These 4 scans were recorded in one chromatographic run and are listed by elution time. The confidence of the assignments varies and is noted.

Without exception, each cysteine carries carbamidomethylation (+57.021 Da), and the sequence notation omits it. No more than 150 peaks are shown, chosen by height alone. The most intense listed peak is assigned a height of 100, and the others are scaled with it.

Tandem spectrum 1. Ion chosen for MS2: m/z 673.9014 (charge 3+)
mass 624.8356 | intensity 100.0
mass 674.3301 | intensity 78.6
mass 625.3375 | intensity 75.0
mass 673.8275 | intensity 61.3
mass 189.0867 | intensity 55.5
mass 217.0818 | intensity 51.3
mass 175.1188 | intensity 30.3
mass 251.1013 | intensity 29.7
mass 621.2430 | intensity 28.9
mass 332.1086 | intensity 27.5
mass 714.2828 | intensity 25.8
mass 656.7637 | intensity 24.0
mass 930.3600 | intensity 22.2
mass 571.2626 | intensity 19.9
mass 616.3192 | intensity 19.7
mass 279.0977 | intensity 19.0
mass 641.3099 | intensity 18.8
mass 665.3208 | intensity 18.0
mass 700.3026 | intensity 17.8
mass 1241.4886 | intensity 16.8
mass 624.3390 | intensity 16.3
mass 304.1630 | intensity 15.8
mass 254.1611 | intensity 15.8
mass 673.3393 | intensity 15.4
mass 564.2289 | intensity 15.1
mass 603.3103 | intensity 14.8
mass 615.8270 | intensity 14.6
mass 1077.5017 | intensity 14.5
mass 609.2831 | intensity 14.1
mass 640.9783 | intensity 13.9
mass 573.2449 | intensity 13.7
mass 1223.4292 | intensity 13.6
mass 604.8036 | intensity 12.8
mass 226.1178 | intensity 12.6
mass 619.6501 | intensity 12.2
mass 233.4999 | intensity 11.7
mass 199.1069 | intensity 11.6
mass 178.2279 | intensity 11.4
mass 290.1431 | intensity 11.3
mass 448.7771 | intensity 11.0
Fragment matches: 175.1188 (y1); 189.0867 (a2); 217.0818 (b2); 251.1013 (int DY-CO); 279.0977 (int DY); 290.1431 (y2); 332.1086 (b3); 564.2289 (y10-H3PO4^2); 571.2626 (y5); 621.2430 (y12-H3PO4^2); 656.7637 (y13-H3PO4^2); 700.3026 (y6); 714.2828 (y14-H3PO4^2); 930.3600 (y8); 1241.4886 (y12-H3PO4)
Possible sequences: {"SEDYDAGGS(ph)QDDEGSHDR": "high, 99%"}
Elemental formula: C74H107N24O41P | Mass error: +3.0 ppm | Precursor neutral mass: 2018.682 Da | Order taken from the database: S1-E2, Y4-Q10, G14-H16

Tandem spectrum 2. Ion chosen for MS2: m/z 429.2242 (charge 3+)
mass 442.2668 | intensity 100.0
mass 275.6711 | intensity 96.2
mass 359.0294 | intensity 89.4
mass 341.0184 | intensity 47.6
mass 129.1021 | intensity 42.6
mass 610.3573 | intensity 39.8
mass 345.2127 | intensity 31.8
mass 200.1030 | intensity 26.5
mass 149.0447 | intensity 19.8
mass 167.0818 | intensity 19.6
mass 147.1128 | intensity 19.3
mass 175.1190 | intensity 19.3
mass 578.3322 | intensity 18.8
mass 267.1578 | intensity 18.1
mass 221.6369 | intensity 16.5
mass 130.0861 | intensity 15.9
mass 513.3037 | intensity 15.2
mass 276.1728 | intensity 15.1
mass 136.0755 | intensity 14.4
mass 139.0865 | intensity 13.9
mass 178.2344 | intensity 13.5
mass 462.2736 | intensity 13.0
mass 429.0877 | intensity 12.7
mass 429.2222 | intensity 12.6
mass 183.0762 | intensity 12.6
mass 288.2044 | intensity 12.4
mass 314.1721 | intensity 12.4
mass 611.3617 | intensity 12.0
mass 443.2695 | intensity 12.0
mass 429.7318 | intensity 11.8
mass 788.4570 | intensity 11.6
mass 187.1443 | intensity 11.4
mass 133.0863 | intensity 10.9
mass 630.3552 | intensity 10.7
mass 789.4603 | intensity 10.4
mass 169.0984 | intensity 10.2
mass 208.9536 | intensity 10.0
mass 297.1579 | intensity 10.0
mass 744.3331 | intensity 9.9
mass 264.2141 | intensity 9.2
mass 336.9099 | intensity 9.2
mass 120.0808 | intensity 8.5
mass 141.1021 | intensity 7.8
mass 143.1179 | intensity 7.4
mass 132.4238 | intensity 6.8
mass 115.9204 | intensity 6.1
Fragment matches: 129.1021 (y1-H2O); 130.0861 (y1-NH3); 147.1128 (y1); 183.0762 (b2-NH3); 200.1030 (b2); 221.6369 (y4^2); 345.2127 (y3); 429.2222 (p^3); 442.2668 (y4); 443.2695 (y4 isotope); 513.3037 (y5); 578.3322 (b6-H3PO4); 610.3573 (y6); 611.3617 (y6 isotope)
Possible sequences: {"AQLVS(ph)PPAPPTK": "high, 99%"}
Elemental formula: C55H93N14O19P | Mass error: +2.2 ppm | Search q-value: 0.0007 | Precursor neutral mass: 1284.651 Da | Order taken from the database: A1-Q2, L3-P6, P10-T11

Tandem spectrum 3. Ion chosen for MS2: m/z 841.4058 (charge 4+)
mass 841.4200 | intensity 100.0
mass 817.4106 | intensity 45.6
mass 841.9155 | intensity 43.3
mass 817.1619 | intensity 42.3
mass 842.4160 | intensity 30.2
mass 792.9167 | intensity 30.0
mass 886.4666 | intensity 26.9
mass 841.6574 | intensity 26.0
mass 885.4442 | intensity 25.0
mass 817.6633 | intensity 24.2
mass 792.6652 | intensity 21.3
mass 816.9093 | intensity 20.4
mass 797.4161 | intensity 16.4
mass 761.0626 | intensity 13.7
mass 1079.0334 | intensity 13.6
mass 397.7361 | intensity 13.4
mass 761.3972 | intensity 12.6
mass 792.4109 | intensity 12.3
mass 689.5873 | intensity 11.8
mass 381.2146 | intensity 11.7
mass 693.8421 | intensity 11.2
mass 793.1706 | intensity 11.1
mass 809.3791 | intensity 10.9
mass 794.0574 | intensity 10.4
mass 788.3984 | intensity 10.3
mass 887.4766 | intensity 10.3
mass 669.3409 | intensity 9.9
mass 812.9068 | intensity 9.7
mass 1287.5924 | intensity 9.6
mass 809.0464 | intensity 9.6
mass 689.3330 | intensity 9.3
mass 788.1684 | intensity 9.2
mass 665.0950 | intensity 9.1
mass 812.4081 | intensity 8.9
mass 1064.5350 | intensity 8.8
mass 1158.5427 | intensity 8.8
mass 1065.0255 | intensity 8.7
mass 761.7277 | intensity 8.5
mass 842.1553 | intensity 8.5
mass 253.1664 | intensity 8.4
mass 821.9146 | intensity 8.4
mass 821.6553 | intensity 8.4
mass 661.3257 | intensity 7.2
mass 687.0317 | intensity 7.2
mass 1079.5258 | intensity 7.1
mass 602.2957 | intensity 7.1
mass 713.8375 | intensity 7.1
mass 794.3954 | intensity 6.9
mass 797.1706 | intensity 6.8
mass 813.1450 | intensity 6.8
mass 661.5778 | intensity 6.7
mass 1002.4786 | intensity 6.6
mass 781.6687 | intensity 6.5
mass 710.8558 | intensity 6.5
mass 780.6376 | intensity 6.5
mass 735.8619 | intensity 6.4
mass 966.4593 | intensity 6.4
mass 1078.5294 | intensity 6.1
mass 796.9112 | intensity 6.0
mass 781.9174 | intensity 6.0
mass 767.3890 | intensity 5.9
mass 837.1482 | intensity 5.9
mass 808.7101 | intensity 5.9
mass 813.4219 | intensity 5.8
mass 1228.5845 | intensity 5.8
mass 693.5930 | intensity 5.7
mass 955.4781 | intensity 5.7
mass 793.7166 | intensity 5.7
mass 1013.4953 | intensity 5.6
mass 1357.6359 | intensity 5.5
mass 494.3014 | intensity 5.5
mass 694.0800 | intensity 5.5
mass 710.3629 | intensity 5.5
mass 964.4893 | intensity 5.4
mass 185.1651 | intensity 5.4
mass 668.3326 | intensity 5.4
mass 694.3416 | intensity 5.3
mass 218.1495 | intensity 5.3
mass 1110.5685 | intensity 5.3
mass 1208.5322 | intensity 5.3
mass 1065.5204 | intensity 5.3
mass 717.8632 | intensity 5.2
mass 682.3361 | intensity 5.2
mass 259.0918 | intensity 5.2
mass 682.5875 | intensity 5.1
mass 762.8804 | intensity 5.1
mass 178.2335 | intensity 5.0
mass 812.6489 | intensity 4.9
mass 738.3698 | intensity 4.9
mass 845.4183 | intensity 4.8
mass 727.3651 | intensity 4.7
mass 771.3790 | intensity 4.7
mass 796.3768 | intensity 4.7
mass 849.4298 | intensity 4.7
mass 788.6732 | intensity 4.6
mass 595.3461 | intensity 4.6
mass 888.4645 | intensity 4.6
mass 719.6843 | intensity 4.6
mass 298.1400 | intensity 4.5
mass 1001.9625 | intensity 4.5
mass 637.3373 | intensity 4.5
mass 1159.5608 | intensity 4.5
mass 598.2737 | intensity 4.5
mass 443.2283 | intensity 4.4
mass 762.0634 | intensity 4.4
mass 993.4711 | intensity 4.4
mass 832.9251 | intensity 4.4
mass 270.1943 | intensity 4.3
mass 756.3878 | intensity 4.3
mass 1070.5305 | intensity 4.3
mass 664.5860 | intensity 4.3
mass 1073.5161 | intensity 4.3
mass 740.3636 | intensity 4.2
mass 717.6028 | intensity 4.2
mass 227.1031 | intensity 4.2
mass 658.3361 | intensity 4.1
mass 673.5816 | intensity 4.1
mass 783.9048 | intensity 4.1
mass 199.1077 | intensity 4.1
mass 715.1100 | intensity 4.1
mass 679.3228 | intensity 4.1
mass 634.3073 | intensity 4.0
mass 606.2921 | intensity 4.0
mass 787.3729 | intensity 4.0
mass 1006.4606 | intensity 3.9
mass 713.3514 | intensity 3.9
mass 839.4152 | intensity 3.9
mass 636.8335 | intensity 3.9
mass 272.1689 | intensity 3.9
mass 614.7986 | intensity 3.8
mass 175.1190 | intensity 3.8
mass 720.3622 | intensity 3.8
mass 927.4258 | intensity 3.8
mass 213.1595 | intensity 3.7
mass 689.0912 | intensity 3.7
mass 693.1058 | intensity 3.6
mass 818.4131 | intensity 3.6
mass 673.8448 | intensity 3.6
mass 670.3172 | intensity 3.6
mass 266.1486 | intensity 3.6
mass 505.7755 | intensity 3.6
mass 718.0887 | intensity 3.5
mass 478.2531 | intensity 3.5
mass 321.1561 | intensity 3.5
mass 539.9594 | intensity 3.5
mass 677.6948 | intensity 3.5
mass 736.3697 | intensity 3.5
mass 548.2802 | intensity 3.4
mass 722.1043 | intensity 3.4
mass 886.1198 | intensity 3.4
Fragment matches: 175.1190 (b3-H2O^2); 218.1495 (y2); 253.1664 (b2-NH3); 270.1943 (b2); 381.2146 (y3); 397.7361 (b7-H3PO4^2); 478.2531 (y9-H3PO4^2); 494.3014 (y4); 505.7755 (b9-H3PO4^2); 595.3461 (y5); 598.2737 (b10^2); 602.2957 (y17^3); 727.3651 (y15-H3PO4^2); 816.9093 (p-H3PO4^4); 817.1619 (p-H3PO4^4 isotope); 817.4106 (p-H3PO4^4 2nd isotope); 817.6633 (p-H3PO4^4 3rd isotope); 837.1482 (p-NH3^4); 886.4666 (y8); 887.4766 (y8 isotope); 1078.5294 (b19^2); 1079.0334 (b19^2 isotope); 1079.5258 (b19^2 2nd isotope); 1287.5924 (b23^2)
Possible sequences: {"LRPTRTS(ph)SESIYSRPGSSIPGS(ph)PGHTIYAK": "very low, 15%", "LRPT(ph)RTSSESIYSRPGSSIPGS(ph)PGHTIYAK": "very low, 5%", "LRPTRT(ph)SSESIYSRPGSSIPGS(ph)PGHTIYAK": "very low, 5%", "LRPTRTSSES(ph)IYSRPGSSIPGS(ph)PGHTIYAK": "very low, 5%", "none of these": "medium, 70%"}
Too few site-determining ions to place the modification firmly.
Precursor neutral mass: 3361.594 Da

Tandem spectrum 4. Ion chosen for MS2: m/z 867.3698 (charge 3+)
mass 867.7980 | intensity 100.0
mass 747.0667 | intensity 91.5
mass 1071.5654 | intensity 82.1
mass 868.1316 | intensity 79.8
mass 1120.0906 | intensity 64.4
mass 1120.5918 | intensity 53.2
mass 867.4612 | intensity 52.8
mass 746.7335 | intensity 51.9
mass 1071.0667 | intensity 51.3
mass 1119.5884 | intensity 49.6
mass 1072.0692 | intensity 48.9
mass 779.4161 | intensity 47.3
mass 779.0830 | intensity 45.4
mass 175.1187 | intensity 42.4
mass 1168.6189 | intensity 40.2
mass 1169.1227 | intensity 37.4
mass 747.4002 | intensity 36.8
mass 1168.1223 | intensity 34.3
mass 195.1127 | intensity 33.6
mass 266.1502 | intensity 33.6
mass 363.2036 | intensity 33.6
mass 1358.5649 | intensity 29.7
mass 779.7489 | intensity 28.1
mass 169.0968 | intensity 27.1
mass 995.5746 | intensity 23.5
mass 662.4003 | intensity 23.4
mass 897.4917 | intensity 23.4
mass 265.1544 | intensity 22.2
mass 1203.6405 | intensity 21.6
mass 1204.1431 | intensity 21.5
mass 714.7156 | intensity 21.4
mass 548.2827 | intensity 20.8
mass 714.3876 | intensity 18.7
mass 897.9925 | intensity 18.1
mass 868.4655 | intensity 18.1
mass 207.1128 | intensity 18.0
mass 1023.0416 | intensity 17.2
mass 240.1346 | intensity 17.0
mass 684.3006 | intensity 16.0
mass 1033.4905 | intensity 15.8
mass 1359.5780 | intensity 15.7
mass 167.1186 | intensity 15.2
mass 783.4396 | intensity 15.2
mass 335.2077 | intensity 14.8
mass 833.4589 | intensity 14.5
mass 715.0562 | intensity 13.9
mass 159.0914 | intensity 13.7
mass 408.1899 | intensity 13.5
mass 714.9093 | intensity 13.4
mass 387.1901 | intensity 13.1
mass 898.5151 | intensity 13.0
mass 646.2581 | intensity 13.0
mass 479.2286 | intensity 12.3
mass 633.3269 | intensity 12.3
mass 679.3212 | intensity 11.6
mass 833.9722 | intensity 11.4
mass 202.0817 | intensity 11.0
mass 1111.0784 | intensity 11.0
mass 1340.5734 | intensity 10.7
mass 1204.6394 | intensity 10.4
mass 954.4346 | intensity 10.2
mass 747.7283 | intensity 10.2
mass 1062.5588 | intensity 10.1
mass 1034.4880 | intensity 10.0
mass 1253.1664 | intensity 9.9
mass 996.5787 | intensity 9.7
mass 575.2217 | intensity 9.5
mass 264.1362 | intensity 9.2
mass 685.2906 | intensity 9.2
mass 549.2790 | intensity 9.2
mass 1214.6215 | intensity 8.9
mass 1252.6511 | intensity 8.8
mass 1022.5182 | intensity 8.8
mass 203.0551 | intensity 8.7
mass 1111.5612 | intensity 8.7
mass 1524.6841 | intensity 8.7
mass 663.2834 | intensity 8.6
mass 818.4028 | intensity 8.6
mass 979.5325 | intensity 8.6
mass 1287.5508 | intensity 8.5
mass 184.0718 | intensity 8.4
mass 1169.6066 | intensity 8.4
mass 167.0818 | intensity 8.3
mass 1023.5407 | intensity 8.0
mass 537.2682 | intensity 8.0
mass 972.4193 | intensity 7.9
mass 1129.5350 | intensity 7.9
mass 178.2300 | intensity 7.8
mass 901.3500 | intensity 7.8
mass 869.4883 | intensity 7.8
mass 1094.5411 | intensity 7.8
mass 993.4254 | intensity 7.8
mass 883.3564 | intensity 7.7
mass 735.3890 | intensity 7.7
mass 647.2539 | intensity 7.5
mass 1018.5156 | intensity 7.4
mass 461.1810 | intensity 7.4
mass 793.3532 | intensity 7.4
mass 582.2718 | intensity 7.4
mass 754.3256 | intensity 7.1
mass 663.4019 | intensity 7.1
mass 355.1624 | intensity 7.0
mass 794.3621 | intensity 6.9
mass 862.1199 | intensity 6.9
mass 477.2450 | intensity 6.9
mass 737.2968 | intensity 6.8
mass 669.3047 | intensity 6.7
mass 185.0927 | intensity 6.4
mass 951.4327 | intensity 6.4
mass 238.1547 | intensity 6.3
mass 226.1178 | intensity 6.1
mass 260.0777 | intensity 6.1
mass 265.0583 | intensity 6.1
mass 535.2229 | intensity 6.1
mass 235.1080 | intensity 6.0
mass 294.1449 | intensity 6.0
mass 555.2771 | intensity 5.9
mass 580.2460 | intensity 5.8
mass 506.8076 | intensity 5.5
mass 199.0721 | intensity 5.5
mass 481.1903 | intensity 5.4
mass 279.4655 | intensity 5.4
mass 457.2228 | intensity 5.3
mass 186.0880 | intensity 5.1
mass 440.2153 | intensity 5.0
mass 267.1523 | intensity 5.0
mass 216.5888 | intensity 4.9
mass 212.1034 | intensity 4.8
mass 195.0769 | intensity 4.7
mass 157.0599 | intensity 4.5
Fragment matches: 185.0927 (b3-H2O^2); 240.1346 (b2-H2O); 265.1544 (y2); 387.1901 (b3); 537.2682 (b5-H2O); 555.2771 (b5); 580.2460 (y5-NH3); 901.3500 (b17-NH3^2); 993.4254 (b19-H2O^2); 1287.5508 (b12); 1340.5734 (b13-H2O); 1358.5649 (b13); 1359.5780 (b13 isotope)
Possible sequences: {"EKEPAEGNESSEAPS(ph)PVNAMNSFV": "low, 55%", "none of these": "low, 45%"}
Precursor neutral mass: 2599.088 Da

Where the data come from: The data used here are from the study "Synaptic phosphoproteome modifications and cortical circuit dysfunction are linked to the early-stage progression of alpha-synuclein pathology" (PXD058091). Species sampled: Mus musculus. Experimental condition: strain: C57; material: sensorimotor cortex homogenate; treatment: monomeric alpha-synuclein (control); time: 3 months post-injection; extract: phosphopeptide enrichment (PolyMAC). Proteins were proteolysed with trypsin. Instrument: Orbitrap Fusion Lumos, HCD.